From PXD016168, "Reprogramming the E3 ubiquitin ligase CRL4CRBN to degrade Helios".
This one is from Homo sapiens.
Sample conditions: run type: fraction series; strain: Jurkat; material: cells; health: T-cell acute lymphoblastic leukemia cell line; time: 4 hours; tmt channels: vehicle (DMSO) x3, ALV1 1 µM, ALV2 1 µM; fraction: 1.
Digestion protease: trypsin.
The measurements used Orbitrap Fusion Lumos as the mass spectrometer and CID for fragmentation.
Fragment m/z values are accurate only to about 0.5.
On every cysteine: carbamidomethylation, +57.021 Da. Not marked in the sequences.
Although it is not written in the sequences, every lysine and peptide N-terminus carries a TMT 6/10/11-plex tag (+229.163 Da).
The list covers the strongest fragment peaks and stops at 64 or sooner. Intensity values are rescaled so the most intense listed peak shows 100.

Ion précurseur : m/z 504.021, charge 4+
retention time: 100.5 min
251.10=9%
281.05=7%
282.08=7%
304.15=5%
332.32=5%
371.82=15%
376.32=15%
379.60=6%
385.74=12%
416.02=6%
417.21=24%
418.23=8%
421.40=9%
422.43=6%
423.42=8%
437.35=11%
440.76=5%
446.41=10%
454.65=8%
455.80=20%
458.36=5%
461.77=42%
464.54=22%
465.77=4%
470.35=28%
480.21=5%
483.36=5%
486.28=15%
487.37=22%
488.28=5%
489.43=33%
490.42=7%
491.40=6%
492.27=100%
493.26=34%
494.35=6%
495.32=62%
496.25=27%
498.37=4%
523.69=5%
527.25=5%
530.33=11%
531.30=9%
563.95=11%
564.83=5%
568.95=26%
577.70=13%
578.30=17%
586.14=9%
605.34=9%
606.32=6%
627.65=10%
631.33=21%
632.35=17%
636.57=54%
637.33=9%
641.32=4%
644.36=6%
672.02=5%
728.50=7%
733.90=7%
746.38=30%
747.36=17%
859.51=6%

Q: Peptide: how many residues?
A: The peptide has 15 residues.

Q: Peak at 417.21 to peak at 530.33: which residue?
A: The spacing comes out at 113.12. That corresponds to leucine or isoleucine (L/I), residue mass 113.08.

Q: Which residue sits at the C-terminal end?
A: Arginine, symbol R.

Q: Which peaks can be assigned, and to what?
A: 304.15 y2, 371.82 b4++, 417.21 y3, 418.23 y3 isotope, 421.40 y7-H2O++, 461.77 b10+++, 492.27 b2, 493.26 b2 isotope, 495.32 b11+++, 530.33 y4, 568.95 b8-H2O++, 577.70 b8++, 586.14 y10++, 605.34 b3, 631.33 y5, 636.57 y11++, 746.38 y6, 747.36 y6 isotope, 859.51 y7

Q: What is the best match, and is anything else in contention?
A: FDLHTSSHLDTLLER - 99%